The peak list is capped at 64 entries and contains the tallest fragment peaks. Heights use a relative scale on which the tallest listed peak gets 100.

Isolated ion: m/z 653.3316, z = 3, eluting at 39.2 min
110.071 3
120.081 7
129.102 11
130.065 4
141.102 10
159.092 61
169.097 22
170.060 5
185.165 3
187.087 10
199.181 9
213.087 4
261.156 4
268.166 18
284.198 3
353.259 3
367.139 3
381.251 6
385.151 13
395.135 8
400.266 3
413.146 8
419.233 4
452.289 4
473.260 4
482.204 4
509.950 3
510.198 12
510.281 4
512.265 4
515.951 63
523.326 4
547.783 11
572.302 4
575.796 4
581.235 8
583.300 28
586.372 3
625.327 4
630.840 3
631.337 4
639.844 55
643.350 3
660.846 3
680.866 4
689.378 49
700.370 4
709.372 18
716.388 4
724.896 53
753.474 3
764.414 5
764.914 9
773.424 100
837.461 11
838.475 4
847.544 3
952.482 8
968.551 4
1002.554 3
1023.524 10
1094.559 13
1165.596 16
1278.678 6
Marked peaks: 261.156 = y2 +NK, 837.461 = y6, 419.233 = y6++, 952.482 = y7 +D, 1023.524 = y8 +A, 512.265 = y8++, 1094.559 = y9 +A, 547.783 = y9++, 1165.596 = y10 +A, 583.300 = y10++, 1278.678 = y11 +I, 639.844 = y11++, 689.378 = y12++ +V, 724.896 = y13++ +A, 773.424 = y14++ +P, 515.951 = y14+++, 413.146 = b3 +(pyro)-QDW, 510.198 = b4 +P, 581.235 = b5 +A, 129.102 = y1-H2O, 187.087 = y3-NH3++, 630.840 = y11-H2O++, 680.866 = y12-NH3++, 716.388 = y13-NH3++, 764.414 = y14-H2O++, 764.914 = y14-NH3++, 395.135 = b3-H2O, 385.151 = a3, 482.204 = a4, 141.102 = internal PA-CO, 169.097 = internal PA, 268.166 = internal PAV, 284.198 = internal AVI, 381.251 = internal PAVI, 452.289 = internal PAVIA, 523.326 = internal PAVIAA, 159.092 = W immonium, 631.337 = y11-H2O++ isotope
Peptide: (pyro)-QDWPAVIAAADKYRENK
Assignment confidence: 99%
Chemical formula: C88H132N24O27 | Matched intensity: 85% | Backbone bonds with an ion: 10 of 16 | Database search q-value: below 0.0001 | Organism: Akkermansia muciniphila | Residues whose order the peaks leave open: Q1-W3, K12-E15, N16-K17

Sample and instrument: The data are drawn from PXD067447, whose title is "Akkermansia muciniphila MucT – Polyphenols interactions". The sample analysed here came from Akkermansia muciniphila ATCC BAA-835. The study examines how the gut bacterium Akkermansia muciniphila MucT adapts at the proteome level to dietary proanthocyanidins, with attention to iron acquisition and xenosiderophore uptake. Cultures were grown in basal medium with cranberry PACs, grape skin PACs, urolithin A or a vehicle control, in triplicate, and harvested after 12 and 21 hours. Conditions of this sample: strain: MucT (ATCC BAA-835); material: cells; medium: basal medium; treatment: vehicle control; time: 12 h. Proteolytic enzyme: trypsin. MS instrument: Orbitrap Exploris 480 | fragmentation: HCD.